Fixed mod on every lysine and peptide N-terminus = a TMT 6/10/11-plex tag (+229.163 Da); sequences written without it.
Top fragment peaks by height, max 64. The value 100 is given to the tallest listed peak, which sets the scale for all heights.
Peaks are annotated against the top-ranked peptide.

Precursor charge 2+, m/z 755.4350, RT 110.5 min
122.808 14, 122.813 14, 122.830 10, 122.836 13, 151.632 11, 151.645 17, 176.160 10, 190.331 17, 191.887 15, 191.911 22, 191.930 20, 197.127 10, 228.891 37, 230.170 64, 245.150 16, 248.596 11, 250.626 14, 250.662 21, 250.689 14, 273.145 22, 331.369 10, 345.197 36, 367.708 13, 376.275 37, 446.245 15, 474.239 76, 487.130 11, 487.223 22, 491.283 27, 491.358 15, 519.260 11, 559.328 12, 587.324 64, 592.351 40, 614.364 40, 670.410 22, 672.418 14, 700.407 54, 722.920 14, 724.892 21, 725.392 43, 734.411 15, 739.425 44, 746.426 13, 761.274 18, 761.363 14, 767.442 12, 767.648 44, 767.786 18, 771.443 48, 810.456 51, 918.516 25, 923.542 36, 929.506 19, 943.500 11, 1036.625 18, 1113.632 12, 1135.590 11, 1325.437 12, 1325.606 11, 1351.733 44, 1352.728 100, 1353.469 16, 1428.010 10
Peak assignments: 376.275 y1 +K | 592.351 y3 +SE | 739.425 y4 +F | 810.456 y5 +A | 923.542 y6 +I | 1036.625 y7 +I | 345.197 b1 +D | 474.239 b2 +E | 587.324 b3 +I | 700.407 b4 +I | 771.443 b5 +A | 918.516 b6 +F | 446.245 a2 | 559.328 a3 | 746.426 parent-H2O(2+) | 230.170 cleaved tag
Rank 1: DEIIAFSEK
Confidence: 99%
Mods: only the fixed ones; Molecular formula: C63[13C]8H114N12[15N]2O21; Monoisotopic mass: 1508.8492 Da; Mass error: +4.1 ppm; Share of listed intensity explained: 40%; Cleavages seen: 7 of 8; Protein's organism: Lacticaseibacillus rhamnosus; Neutral mass: 1508.855 Da; Order taken from the database: S7-E8

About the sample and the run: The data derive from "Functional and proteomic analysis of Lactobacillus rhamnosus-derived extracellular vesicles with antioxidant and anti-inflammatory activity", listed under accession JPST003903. Species: Lacticaseibacillus rhamnosus. Sample details: strain: BS-Pro-8 (KCTC 15876BP); material: bacterial vesicles (extracellular vesicles and cell-derived vesicles, pooled); method: TMT 6-plex, nano-LC C18, Orbitrap Exploris 480; tmt channels: extracellular vesicles and cell-derived vesicles. Proteolytic enzyme: trypsin. Frag. method: HCD.